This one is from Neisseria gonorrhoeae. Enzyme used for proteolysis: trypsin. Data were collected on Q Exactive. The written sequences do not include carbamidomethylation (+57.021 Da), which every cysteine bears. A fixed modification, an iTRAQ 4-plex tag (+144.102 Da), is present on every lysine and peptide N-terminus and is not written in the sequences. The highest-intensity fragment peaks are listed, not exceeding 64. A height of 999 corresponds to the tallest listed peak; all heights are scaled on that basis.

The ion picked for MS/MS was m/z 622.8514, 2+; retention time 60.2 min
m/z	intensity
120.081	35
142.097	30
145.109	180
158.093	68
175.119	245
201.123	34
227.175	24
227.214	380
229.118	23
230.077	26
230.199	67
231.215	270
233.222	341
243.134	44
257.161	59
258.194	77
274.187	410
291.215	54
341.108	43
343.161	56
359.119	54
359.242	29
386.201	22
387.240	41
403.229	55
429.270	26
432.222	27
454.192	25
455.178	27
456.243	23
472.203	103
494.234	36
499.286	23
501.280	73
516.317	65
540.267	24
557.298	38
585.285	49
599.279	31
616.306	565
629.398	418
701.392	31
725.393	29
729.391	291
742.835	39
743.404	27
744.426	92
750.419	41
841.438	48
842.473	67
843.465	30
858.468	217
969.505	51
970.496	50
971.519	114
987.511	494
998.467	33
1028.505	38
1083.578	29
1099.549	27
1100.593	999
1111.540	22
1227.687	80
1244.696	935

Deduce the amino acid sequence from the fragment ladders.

The neutral mass is 1243.688 Da for the 2+ precursor at m/z 622.8514.

The y series goes from the C-terminus, and its starting value is water plus a proton (19.018):
y1 175.119: +156.101 = R
y2 274.187: +99.068 = V
y3 403.229: +129.042 = E
y4 516.317: +113.088 = L/I
y5 629.398: +113.081 = L/I
y6 744.426: +115.028 = D
y7 858.468: +114.042 = N
y8 987.511: +129.043 = E
Final y -> MH+: 257.18 = L/I with the terminal +144.10

b ions, from the N-terminus, starting at a proton (1.007):
b1 258.194: +257.187 = L/I with the terminal +144.10
b2 387.240: +129.046 = E
b3 501.280: +114.040 = N
b4 616.306: +115.026 = D
b5 729.391: +113.085 = L/I
b6 842.473: +113.082 = L/I
b7 971.519: +129.046 = E
From the end of the b ladder to the whole peptide (MH+, less water): 255.17 = possibly R + V

Matched peptide: LENDLIEVR. Calculated mass: 1243.689 Da. These steps cannot tell L from I.

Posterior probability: 99%
Marked peaks: tag ion = 145.109, y1-NH3 = 158.093, y1 = 175.119, internal-DL-CO = 201.123, internal-LI = 227.175, internal-DL = 229.118, internal-ND = 230.077, a1 = 230.199, internal-IE = 243.134, y2-NH3 = 257.161, b1 = 258.194, y2 = 274.187, internal-END-H2O = 341.108, internal-NDL = 343.161, internal-END = 359.119, a2 = 359.242, y3-NH3 = 386.201, b2 = 387.240, y3 = 403.229, internal-NDLI = 456.243, internal-ENDL = 472.203, y4-NH3 = 499.286, b3 = 501.280, y4 = 516.317, b4-NH3 = 599.279, b4 = 616.306, y5 = 629.398, a5 = 701.392, b5 = 729.391, y6 = 744.426, y7-NH3 = 841.438, b6 = 842.473, y7 = 858.468, y8-H2O = 969.505, b7 = 971.519, y8 = 987.511, precursor = 1244.696